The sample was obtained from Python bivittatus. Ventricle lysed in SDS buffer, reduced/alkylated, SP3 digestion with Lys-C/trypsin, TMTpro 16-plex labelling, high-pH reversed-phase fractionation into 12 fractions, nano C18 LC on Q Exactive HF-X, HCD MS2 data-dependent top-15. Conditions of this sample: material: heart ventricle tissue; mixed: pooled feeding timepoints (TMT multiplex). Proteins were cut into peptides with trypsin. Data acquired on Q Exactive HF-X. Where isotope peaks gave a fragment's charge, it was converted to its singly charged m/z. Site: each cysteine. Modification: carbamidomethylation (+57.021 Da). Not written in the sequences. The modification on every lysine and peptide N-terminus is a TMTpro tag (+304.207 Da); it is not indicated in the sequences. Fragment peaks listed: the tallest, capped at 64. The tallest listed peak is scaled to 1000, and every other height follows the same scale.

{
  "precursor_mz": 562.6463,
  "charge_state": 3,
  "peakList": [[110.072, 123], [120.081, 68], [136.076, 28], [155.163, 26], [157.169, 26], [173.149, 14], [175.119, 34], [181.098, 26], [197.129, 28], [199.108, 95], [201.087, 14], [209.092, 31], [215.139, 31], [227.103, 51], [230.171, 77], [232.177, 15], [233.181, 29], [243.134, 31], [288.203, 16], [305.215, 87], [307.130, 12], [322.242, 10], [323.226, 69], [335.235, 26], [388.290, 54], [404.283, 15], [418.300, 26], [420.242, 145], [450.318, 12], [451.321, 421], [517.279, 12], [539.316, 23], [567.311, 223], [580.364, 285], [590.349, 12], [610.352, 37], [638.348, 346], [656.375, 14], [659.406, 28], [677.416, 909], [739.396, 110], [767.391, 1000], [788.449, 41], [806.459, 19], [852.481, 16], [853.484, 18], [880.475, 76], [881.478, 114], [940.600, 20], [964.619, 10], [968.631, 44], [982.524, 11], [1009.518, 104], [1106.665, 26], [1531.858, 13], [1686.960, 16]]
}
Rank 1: DFAELEPEK
Certainty: 99%
Mass error: +0.1 ppm
Share of listed intensity explained: 81%
Residues the ladder does not order: none
Fragment ions: y1 = 451.321, y2 = 580.364, y3 = 677.416, y4 = 806.459, b1 = 420.242, b2 = 567.311, b3 = 638.348, b4 = 767.391, b5 = 880.475, b6 = 1009.518, y3-H2O = 659.406, y4-H2O = 788.449, a2 = 539.316, a3 = 610.352, a4 = 739.396, a5 = 852.481, internal EP-CO = 199.108, internal AE = 201.087, internal EP-H2O = 209.092, internal EL-CO = 215.139, internal EP = 227.103, internal EL = 243.134, imm(F) = 120.081, cleaved tag = 305.215, a5 iso1 = 853.484